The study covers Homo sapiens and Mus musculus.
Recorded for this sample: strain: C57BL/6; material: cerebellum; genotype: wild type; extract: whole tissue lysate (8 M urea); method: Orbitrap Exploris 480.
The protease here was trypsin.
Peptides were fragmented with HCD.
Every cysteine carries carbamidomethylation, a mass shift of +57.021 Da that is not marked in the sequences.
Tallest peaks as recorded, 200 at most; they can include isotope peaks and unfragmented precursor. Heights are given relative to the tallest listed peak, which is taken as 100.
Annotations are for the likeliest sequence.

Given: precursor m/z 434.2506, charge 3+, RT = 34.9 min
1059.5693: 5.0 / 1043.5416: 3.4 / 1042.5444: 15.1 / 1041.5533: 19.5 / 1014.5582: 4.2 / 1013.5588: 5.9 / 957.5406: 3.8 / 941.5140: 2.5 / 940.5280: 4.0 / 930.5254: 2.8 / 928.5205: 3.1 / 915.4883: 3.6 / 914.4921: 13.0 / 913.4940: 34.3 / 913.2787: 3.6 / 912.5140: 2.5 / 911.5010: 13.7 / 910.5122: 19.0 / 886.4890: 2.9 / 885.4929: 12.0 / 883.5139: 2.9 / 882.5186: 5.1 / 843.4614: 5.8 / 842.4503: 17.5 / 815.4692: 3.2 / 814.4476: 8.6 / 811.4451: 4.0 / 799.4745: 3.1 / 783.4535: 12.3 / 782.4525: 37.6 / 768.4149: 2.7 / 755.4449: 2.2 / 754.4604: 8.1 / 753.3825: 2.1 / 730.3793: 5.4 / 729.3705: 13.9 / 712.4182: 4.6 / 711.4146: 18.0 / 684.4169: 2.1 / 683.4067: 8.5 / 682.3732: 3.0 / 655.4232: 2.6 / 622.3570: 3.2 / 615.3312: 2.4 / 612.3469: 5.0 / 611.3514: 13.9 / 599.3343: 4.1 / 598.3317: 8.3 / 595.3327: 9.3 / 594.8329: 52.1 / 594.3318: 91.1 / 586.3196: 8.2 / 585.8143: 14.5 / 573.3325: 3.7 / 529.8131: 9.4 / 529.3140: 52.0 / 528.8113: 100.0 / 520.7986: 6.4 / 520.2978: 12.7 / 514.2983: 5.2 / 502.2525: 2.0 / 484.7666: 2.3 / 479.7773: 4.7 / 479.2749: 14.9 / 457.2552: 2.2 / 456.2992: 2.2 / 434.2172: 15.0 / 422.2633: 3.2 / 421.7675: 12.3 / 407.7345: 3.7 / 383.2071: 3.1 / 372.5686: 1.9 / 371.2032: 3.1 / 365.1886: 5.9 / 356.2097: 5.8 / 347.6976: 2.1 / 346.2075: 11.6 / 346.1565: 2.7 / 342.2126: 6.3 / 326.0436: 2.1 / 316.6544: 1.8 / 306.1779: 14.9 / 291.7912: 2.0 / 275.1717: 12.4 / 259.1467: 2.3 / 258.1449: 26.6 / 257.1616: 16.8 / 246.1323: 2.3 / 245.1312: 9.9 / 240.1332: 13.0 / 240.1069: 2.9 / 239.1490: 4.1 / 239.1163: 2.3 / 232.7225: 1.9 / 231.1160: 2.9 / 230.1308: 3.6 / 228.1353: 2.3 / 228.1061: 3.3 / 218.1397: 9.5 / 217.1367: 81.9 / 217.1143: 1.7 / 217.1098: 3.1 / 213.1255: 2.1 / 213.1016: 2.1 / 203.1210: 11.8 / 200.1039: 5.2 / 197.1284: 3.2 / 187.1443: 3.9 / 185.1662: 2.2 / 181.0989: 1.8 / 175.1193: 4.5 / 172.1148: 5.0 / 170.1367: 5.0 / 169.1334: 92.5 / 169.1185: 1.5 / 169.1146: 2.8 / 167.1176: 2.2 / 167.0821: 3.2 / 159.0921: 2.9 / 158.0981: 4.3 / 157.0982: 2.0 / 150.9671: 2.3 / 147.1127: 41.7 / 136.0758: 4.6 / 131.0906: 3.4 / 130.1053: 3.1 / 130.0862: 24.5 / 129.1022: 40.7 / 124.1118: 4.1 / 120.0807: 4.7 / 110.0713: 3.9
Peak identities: 147.1127 y1+ +K, 275.1717 y2+ +Q, 346.2075 y3+ +A, 573.3325 y5+ +NL, 421.7675 y7++ +RI, 957.5406 y8+ +D, 479.2749 y8++, 528.8113 y9++ +V, 594.3318 y10++ +M, 245.1312 b2+ +IM, 615.3312 b5+ +VDR, 842.4503 b7+ +IN, 129.1022 y1-H2O+, 130.0862 y1-NH3+, 257.1616 y2-H2O+, 258.1449 y2-NH3+, 940.5280 y8-NH3+, 520.2978 y9-NH3++, 585.8143 y10-NH3++, 217.1367 a2+, 200.1039 internal AQ, 203.1210 internal MV-CO, 228.1353 internal IN, 231.1160 internal MV, 371.2032 internal VDR, 130.1053 y1-H2O+ isotope, 131.0906 y1-NH3+ isotope, 218.1397 a2+ isotope, 246.1323 b2+ isotope, 259.1467 y2-NH3+ isotope, 479.7773 y8++ isotope, 520.7986 y9-NH3++ isotope, 529.3140 y9++ isotope, 529.8131 y9++ 2nd isotope, 586.3196 y10-NH3++ isotope, 594.8329 y10++ isotope, 595.3327 y10++ 2nd isotope
Ranked matches:
1) IMVDRINLAQK (99%)
Mods: none | Precursor error: -2.5 ppm | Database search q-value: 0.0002 | Observed mass: 1299.730 Da | Order not fixed by the main ion series: none